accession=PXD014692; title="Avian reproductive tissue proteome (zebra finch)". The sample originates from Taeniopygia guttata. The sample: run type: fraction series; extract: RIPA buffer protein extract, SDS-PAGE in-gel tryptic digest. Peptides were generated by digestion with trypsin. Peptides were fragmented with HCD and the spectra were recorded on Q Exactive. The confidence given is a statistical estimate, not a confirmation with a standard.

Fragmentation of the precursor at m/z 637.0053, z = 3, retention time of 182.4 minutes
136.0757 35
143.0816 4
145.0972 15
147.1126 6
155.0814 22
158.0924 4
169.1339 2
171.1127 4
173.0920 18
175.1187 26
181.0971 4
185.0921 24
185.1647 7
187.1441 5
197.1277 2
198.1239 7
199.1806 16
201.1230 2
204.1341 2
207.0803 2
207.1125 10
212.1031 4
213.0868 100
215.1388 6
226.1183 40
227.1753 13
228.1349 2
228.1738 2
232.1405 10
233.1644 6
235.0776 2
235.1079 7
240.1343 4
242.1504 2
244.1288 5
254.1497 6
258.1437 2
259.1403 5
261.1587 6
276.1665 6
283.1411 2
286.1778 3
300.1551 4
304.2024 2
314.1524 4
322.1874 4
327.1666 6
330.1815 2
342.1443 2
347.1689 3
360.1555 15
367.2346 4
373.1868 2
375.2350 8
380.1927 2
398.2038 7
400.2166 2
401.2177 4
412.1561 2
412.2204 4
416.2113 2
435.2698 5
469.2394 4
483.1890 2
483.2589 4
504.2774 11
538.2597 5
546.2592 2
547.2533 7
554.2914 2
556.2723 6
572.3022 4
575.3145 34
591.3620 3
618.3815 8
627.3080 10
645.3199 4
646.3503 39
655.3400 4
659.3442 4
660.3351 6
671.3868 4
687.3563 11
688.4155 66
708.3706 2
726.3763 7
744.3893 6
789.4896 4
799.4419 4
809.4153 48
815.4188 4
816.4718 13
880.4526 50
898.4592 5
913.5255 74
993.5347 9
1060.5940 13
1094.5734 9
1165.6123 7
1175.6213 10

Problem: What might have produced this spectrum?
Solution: ATATAASAVATLAYAAEVTR, 99%

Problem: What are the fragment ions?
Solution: 175.1187 [y1+] | 276.1665 [y2+] | 375.2350 [y3+] | 504.2774 [y4+] | 575.3145 [y5+] | 646.3503 [y6+] | 809.4153 [y7+] | 880.4526 [y8+] | 993.5347 [y9+] | 1094.5734 [y10+] | 1165.6123 [y11+] | 173.0920 [b2+] | 244.1288 [b3+] | 416.2113 [b5+] | 645.3199 [b8+] | 744.3893 [b9+] | 815.4188 [b10+] | 158.0924 [y1-NH3+] | 259.1403 [y2-NH3+] | 155.0814 [b2-H2O+] | 226.1183 [b3-H2O+] | 327.1666 [b4-H2O+] | 398.2038 [b5-H2O+] | 469.2394 [b6-H2O+] | 556.2723 [b7-H2O+] | 627.3080 [b8-H2O+] | 726.3763 [b9-H2O+] | 898.4592 [b11-H2O+] | 145.0972 [a2+] | 143.0816 [internal AA] | 171.1127 [internal AV] | 187.1441 [internal TL-CO] | 197.1277 [internal TL-H2O] | 201.1230 [internal VT] | 207.1125 [internal AY-CO] | 215.1388 [internal TL] | 235.1079 [internal AY] | 240.1343 [internal SAV-H2O] | 242.1504 [internal AVA] | 258.1437 [internal SAV] | 286.1778 [internal ATL] | 300.1551 [internal AEV] | 136.0757 [immonium Y]